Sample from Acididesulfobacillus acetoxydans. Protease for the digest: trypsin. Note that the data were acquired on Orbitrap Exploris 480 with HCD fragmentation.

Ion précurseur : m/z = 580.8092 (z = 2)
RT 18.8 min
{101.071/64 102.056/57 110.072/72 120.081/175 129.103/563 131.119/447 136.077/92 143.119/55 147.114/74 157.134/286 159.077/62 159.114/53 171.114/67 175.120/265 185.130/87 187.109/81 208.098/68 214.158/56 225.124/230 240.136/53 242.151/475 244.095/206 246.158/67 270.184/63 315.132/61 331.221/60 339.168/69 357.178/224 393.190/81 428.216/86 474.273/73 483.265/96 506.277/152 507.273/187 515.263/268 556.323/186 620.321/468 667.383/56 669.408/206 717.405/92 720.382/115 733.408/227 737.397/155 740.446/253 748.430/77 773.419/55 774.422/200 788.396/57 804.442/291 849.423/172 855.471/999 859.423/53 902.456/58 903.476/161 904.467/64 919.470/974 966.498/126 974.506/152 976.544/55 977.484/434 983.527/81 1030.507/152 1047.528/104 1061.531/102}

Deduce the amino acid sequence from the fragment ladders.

The neutral mass calculated from the precursor m/z 580.8092 and charge 2+ is 1159.604 Da.

Starting from water plus a proton (19.018), the y series reads from the C-terminus:
y1 175.120: +156.102 = R
y2 246.158: +71.038 = A
y3 393.190: +147.032 = M(+15.99)
y4 506.277: +113.087 = L/I
y5 620.321: +114.044 = N
y6 733.408: +113.087 = L/I
y7 804.442: +71.034 = A
y8 919.470: +115.028 = D
y9 1047.528: +128.058 = Q
How far from the last y ion to MH+? 113.08 = L/I

Reading the b ions from the N-terminus, with a proton (1.007) as the start:
b2 242.151: +241.144 = a gap that may be L/I + Q (this step gives no order)
b3 357.178: +115.027 = D
b4 428.216: +71.038 = A

The peptide in the match is IQDALNLM[+15.9949]AR, at 1159.602 Da by calculation. The masses do not tell L from I, so that choice is not read from the ladders.

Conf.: 0.99
Peak assignments: {"immonium Q": 101.071, "y1": 175.120, "a2": 214.158, "b2-NH3": 225.124, "b2": 242.151, "y2": 246.158, "internal QDA": 315.132, "b3-H2O": 339.168, "b3": 357.178, "y3": 393.190, "b4": 428.216, "y4": 506.277, "y9-H2O²⁺": 515.263, "y5-CH4SO": 556.323, "y5": 620.321, "y6-CH4SO": 669.408, "y6": 733.408, "y7-CH4SO": 740.446, "y7": 804.442, "y8-CH4SO": 855.471, "y8": 919.470, "y9-CH4SO": 983.527, "y9-NH3": 1030.507, "y9": 1047.528}